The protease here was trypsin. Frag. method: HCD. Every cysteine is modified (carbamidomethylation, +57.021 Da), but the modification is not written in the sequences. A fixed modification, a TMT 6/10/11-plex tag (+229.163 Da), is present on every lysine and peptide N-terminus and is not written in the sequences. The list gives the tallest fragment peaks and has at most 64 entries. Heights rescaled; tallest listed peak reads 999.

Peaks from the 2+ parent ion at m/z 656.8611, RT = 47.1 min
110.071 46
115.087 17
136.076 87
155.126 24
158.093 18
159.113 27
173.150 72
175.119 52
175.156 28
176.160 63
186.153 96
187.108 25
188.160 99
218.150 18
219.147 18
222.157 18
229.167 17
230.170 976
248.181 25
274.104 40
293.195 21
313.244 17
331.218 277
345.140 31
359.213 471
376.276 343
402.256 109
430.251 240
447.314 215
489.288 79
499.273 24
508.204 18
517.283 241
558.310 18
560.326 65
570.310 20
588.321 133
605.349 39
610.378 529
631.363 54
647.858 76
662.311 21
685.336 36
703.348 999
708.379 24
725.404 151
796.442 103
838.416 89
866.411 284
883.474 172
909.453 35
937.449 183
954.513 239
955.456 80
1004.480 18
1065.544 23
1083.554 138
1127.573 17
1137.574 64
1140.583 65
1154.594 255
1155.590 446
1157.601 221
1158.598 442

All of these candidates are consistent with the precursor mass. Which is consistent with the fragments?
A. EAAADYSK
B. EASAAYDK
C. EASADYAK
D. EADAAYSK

C
For the b and y ions, the match counts are 6 for A, 10 for B, 14 for C and 6 for D.

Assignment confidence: 0.99
Fragment annotation:
| m/z | ion |
|---|---|
| 703.348 | b5 |
| 230.170 | tag ion |
| 610.378 | y3 |
| 359.213 | b1 |
| 376.276 | y1 |
| 866.411 | b6 |
| 331.218 | a1 |
| 517.283 | b3 |
| 430.251 | b2 |
| 954.513 | y7 |
| 447.314 | y2 |
| 937.449 | b7 |
| 883.474 | y6 |
| 725.404 | y4 |
| 588.321 | b4 |
| 402.256 | a2 |
| 796.442 | y5 |
| 838.416 | a6 |
| 136.076 | immonium Y |
| 489.288 | a3 |
| 647.858 | p-H2O++ |
| 560.326 | a4 |
| 274.104 | internal SAD |
| 685.336 | b5-H2O |
| 909.453 | a7 |
| 345.140 | internal ASAD |
| 708.379 | y4-NH3 |
| 499.273 | b3-H2O |
| 570.310 | b4-H2O |